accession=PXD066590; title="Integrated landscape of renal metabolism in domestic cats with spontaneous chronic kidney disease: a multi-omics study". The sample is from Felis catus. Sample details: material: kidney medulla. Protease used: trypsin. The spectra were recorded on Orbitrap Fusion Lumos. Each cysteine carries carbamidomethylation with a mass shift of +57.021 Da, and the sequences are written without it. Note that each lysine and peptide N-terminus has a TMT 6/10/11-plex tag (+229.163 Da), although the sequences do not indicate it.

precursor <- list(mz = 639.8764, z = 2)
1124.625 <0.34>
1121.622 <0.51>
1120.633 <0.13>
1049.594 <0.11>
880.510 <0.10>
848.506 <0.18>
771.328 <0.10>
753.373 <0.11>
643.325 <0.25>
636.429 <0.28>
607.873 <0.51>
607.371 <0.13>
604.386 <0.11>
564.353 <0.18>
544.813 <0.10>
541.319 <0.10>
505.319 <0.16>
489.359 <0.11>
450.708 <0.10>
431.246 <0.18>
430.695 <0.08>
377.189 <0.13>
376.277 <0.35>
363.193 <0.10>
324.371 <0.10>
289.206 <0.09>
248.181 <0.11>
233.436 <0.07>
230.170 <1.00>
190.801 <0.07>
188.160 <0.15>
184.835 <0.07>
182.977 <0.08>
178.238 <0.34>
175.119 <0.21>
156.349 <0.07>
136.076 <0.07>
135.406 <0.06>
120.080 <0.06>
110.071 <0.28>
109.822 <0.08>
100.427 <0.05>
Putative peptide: SNPDFLK [fairly confident]
PTMs: only the fixed ones
Chemical formula: C53[13C]8H97N11[15N]2O16
Precursor error: -0.2 ppm
Intensity explained: 34%
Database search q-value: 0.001
From protein: PH domain-containing protein (MPRIP, A0ABI7YER9)
Protein positions: 2329-2335
Assignments:
ion	m/z
y1	376.277
y2	489.359
y3	636.429
y5	848.506
b2	431.246
b4	643.325
a1	289.206
immonium F	120.080
whole tag	230.170